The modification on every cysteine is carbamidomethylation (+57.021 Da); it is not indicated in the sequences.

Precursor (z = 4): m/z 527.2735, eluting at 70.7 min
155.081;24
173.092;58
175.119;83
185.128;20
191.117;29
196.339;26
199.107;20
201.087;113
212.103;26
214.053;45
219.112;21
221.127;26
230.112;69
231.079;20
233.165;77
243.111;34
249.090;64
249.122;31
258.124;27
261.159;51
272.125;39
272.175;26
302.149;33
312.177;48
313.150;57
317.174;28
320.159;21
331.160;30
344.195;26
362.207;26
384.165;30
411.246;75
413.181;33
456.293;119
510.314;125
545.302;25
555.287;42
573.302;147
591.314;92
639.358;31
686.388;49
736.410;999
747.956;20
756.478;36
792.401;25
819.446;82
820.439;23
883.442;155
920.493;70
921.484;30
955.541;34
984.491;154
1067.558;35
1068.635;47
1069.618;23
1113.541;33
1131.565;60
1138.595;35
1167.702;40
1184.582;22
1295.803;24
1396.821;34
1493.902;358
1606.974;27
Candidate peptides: {"LFTQTLAEAFTM(ox)PEVVHR": 0.99}
Calculated monoisotopic mass: 2105.0616 Da; Mass error: +1.6 ppm; Cleavages seen: 12 of 17; From protein: U-box domain-containing protein (SMACR_04077, A0A8S8ZK50); Precursor neutral mass: 2105.065 Da
Fragment annotation: int(AE-CO) (173.09), y1 (175.12), int(LA) (185.13), int(AF-CO) (191.12), int(AE) (201.09), int(TQ-H2O) (212.10), int(AF) (219.11), int(FT-CO) (221.13), int(TQ) (230.11), int(TM(ox)-H2O) (231.08), a2 (233.17), int(TM(ox)) (249.09), int(FT) (249.12), b2 (261.16), int(AEA) (272.13), int(AFT-H2O) (302.15), y2 (312.18), int(TQT-H2O) (313.15), int(AFT) (320.16), int(TQT) (331.16), b3-H2O (344.20), b3 (362.21), y3 (411.25), y4 (510.31), b5-H2O (573.30), b5 (591.31), y5 (639.36), b6-H2O (686.39), y6 (736.41), y7-CH4SO (819.45), y7 (883.44), y8-CH4SO (920.49), y8 (984.49), y9-CH4SO (1067.56), y9-H2O (1113.54), y9 (1131.57), y10-CH4SO (1138.60), y10-H2O (1184.58)

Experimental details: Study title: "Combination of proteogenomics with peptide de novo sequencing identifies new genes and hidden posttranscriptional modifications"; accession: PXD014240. The sample analysed here came from Sordaria macrospora. Conditions of this sample: strain: R19027 (wild type); genotype: wild type; genome: PRJNA391581; material: mycelium; time: 7 days; medium: BMM liquid medium; method: trypsin digestion, pH 8. Proteolytic enzyme: trypsin.